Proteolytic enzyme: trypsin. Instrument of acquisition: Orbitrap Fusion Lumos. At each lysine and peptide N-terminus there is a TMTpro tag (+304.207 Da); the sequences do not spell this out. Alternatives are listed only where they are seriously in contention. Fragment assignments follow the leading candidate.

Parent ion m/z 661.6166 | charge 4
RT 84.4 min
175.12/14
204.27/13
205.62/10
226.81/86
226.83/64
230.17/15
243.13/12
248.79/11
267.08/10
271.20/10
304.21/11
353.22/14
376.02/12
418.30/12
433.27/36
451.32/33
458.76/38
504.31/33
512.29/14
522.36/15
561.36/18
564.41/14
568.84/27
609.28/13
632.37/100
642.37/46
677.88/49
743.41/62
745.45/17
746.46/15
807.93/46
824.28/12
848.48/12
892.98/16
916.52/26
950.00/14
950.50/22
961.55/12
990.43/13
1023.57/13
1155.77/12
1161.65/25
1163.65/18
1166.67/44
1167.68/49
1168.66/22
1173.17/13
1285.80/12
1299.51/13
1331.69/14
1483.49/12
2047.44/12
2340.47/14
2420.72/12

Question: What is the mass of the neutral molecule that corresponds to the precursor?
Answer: Computed: 2642.437 Da. Method: (m/z − 1.00728) × 4.

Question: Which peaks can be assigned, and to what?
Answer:
- 175.12: y1
- 304.21: y2(2+)
- 1023.57: y6
- 512.29: y6(2+)
- 568.84: y7(2+)
- 642.37: y8(2+)
- 677.88: y9(2+)
- 743.41: y10(2+)
- 807.93: y11(2+)
- 892.98: y13(2+)
- 950.00: y14(2+)
- 433.27: b1
- 504.31: b2
- 632.37: b3
- 745.45: b4
- 916.52: b6
- 848.48: y4-NH3
- 243.13: LE internal
- 950.50: y14(2+) 13C

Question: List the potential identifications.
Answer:
  QAQINGLEMAFLSAEEKR (confidence 0.99)

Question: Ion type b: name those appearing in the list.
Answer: b1, b2, b3, b4 and b6.

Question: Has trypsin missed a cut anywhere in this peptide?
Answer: Cleavage was missed after K17, for a total of 1.

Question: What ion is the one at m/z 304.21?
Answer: m/z: 304.21 | Ion: y2(2+) | Description: the last 2 residues (KR), charge 2+